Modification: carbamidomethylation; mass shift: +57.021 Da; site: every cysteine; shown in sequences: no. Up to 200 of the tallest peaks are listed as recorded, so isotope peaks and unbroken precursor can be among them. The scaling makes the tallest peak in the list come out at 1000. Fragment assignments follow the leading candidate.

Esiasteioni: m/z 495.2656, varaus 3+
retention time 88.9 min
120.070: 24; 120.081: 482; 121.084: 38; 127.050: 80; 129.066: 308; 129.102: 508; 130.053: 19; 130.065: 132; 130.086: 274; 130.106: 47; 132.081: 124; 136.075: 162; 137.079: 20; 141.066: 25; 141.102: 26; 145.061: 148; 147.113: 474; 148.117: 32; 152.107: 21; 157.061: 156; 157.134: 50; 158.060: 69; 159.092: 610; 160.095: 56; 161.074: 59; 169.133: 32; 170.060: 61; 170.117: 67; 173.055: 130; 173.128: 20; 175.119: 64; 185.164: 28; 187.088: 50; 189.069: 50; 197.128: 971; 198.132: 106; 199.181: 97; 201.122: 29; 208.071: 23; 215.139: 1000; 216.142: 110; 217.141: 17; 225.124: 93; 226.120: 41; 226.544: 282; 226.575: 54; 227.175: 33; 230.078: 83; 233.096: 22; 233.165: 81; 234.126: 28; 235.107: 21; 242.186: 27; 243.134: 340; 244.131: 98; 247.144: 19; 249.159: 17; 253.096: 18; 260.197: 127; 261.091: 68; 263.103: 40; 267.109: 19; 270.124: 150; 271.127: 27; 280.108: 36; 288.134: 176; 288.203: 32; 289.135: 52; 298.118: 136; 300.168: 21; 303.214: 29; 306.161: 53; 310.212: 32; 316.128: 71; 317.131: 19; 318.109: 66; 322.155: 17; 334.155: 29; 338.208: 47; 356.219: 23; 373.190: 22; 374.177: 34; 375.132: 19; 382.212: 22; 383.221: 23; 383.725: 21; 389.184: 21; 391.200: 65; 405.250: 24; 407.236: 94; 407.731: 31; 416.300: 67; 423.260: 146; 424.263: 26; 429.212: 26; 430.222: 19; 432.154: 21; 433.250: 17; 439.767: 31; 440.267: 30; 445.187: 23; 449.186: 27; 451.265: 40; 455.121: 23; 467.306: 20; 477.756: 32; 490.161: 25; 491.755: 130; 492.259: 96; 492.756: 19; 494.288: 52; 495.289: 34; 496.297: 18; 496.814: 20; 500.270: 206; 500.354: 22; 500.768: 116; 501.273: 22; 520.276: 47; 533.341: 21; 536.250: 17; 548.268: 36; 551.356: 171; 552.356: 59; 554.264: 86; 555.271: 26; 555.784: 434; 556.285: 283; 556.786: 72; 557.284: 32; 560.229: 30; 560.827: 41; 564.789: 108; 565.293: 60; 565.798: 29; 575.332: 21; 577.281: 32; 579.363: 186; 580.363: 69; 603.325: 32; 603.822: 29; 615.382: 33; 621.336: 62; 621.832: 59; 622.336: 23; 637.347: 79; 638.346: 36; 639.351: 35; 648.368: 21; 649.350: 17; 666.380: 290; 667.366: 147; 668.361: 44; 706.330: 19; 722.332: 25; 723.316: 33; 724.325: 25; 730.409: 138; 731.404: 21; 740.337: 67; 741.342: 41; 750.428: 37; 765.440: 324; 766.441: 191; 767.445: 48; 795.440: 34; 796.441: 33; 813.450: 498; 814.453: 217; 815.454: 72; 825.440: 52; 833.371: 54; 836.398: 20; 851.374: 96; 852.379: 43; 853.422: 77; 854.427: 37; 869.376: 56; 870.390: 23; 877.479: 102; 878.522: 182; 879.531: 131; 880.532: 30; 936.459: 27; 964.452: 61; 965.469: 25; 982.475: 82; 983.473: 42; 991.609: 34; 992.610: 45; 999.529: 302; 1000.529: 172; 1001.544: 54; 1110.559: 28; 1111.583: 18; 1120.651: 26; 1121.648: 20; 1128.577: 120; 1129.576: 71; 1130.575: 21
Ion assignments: F immonium at 120.081; F immonium isotope at 121.084; y1-H2O at 129.102; y1-NH3 at 130.086; Y immonium at 136.075; Y immonium isotope at 137.079; y1 at 147.113; y1 isotope at 148.117; W immonium at 159.092; W immonium isotope at 160.095; int II-CO at 199.181; a2 at 215.139; a2 isotope at 216.142; b2-H2O at 225.124; int II at 227.175; int FD-CO at 235.107; y2-H2O at 242.186; b2 at 243.134; int DK at 244.131; y2 at 260.197; int FD at 263.103; int EW-CO at 288.134; int EW-CO isotope at 289.135; int EW-H2O at 298.118; int WF-CO at 306.161; int EW at 316.128; int EW isotope at 317.131; int WF at 334.155; b3-H2O at 338.208; b3 at 356.219; int FDK at 391.200; y3-H2O at 405.250; y3 at 423.260; y3 isotope at 424.263; int IEW at 429.212; y7-NH3^2+ at 491.755; y7-NH3^2+ isotope at 492.259; y7-NH3^2+ 2nd isotope at 492.756; y7^2+ at 500.270; y7^2+ isotope at 500.768; y7^2+ 2nd isotope at 501.273; int DKYL at 520.276; y4-H2O at 533.341; y4 at 551.356; y4 isotope at 552.356; int FDKY at 554.264; int FDKY isotope at 555.271; y8-H2O^2+ at 555.784; y8-H2O^2+ isotope at 556.285; y8-H2O^2+ 2nd isotope at 556.786; y8-H2O^2+ 3rd isotope at 557.284; y8^2+ at 564.789; y8^2+ isotope at 565.293; y8^2+ 2nd isotope at 565.798; int WFDK at 577.281; y9^2+ at 621.336; y9^2+ isotope at 621.832; y9^2+ 2nd isotope at 622.336; y5-H2O at 648.368; y5-NH3 at 649.350; y5 at 666.380; y6-H2O at 795.440; y6-H2O isotope at 796.441; y6 at 813.450; y6 isotope at 814.453; y6 2nd isotope at 815.454; y7 at 999.529; y7 isotope at 1000.529; y8-H2O at 1110.559; y8 at 1128.577; y8 isotope at 1129.576; y8 2nd isotope at 1130.575
Hits: {"EIIEWFDKYLK": 0.50, "EILEWFDKYLK": 0.50}
These differ only by I and L, which have the same mass.
Measured neutral mass: 1482.775 Da
Likely interfering peptide: DGGMEIIWYLRK [z=3] - b2 at 173.055; b3 at 230.078; y2 at 303.214; y3 at 416.300; b5 at 490.161; y4 at 579.363; y5 at 765.440; y6 at 878.522; y7 at 991.609; y8 at 1120.651

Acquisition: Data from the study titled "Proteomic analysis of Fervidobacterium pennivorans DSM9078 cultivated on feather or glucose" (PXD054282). In terms of species, the sample is from Fervidobacterium pennivorans DSM 9078. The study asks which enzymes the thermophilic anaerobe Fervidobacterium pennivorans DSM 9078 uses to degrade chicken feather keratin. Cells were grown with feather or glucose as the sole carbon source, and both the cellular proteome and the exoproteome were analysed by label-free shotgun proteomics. The sample: strain: DSM 9078; genome: CP003260. The sample was digested using trypsin. Analysis was carried out on Orbitrap Exploris 480.